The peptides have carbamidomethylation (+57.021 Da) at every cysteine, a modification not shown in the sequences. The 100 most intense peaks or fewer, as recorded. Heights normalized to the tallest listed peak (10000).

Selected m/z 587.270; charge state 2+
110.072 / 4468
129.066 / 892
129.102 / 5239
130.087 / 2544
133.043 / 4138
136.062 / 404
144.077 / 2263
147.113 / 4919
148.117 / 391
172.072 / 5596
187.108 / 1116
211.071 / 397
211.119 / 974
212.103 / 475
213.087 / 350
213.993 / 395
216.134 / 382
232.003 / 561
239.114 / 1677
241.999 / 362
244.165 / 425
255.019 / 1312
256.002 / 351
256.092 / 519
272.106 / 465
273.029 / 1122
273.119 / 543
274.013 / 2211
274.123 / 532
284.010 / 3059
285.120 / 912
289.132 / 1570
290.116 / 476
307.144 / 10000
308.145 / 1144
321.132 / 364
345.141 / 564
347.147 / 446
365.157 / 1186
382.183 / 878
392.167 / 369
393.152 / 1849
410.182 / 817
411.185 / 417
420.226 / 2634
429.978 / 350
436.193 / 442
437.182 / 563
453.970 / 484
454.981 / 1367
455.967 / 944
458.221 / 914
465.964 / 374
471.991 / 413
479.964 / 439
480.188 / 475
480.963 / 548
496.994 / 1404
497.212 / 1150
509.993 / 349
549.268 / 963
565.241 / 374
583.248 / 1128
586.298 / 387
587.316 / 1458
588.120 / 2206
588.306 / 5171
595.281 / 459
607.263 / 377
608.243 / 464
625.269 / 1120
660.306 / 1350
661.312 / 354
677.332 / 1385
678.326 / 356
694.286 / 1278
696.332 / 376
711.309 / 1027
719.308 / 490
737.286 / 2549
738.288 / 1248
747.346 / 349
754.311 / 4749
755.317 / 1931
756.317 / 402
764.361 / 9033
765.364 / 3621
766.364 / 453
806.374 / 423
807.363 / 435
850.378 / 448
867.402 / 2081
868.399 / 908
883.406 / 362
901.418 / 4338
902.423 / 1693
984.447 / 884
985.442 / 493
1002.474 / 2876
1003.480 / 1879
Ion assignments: 110.072 -> imm H, 129.102 -> y1-H2O, 130.087 -> y1-NH3, 133.043 -> imm C(cam), 144.077 -> a1, 147.113 -> y1, 148.117 -> y1 iso1, 172.072 -> b1, 211.119 -> int. TH-CO, 239.114 -> int. TH, 256.092 -> b2-NH3, 273.119 -> b2, 274.123 -> int. LC, 289.132 -> y2-H2O, 290.116 -> y2-NH3, 307.144 -> y2, 308.145 -> y2 iso1, 345.141 -> int. SQE, 382.183 -> a3, 392.167 -> b3-H2O, 393.152 -> b3-NH3, 410.182 -> b3, 411.185 -> b3 iso1, 420.226 -> y3, 458.221 -> int. SQEL, 480.188 -> b4-NH3, 497.212 -> b4, 549.268 -> y4, 607.263 -> b5-H2O, 608.243 -> b5-NH3, 625.269 -> b5, 660.306 -> y5-NH3, 661.312 -> y5-NH3 iso1, 677.332 -> y5, 737.286 -> b6-NH3, 738.288 -> b6-NH3 iso1, 747.346 -> y6-NH3, 754.311 -> b6, 755.317 -> b6 iso1, 756.317 -> b6 iso2, 764.361 -> y6, 765.364 -> y6 iso1, 766.364 -> y6 iso2, 850.378 -> b7-NH3, 867.402 -> b7, 868.399 -> b7 iso1, 883.406 -> y7-H2O, 901.418 -> y7, 902.423 -> y7 iso1, 984.447 -> y8-H2O, 985.442 -> y8-H2O iso1, 1002.474 -> y8, 1003.480 -> y8 iso1
Proposed peptides:
* (+43.01)-QTHSQELCK, 99%
Modified residues: carbamylation on the N-terminus | Intensity explained: 72% | Source protein: Kinesin-like protein KIF11 (KIF11, P52732) | Position in protein: 716-724 | Residues whose order the peaks leave open: none

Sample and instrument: Sample organism: Homo sapiens. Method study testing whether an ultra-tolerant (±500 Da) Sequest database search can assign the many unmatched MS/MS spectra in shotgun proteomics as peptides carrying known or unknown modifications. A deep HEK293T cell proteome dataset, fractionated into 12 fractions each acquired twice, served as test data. The sample: strain: HEK293T; material: cells; method: Q Exactive, data-dependent MS/MS. The peptides come from proteins digested with trypsin. Fragmentation | HCD.